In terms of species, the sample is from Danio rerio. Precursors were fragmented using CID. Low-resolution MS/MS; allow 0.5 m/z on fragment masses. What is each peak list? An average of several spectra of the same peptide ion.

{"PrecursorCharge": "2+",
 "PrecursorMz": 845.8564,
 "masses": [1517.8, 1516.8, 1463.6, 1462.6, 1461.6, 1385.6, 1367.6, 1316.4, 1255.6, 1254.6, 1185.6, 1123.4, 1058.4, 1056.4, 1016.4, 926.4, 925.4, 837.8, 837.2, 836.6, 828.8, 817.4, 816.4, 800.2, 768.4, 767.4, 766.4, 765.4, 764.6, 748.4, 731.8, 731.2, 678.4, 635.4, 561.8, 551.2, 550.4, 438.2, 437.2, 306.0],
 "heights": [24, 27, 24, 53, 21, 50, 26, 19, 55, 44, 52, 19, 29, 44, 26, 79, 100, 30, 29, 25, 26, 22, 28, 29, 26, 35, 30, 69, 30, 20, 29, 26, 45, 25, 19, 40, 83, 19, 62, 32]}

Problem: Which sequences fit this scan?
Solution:
1. TQFEEMC(cam)SQLMMR [0.99]

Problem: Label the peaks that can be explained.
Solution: {"306.0": "y2", "437.2": "y3", "550.4": "y4", "678.4": "y5", "765.4": "y6", "925.4": "y7", "1056.4": "y8", "1185.6": "y9", "1461.6": "y11", "731.8": "y11++", "635.4": "b5", "1254.6": "b10", "1385.6": "b11", "1516.8": "b12", "1123.4": "b9-H2O", "1367.6": "b11-H2O", "748.4": "b6-H2O or y6-NH3", "837.2": "precursor-H2O++", "837.8": "precursor-NH3++", "438.2": "y3 13C", "1517.8": "b12 13C"}

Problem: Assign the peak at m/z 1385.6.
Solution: m/z 1385.6: b11, the first 11 residues (TQFEEMCSQLM), charge 1+.

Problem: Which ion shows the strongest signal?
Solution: The peak at m/z 925.4 belongs to y7, i.e. the last 7 residues (CSQLMMR), charge 1+.

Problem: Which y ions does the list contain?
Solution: y2, y3, y4, y5, y6, y7, y8, y9 and y11.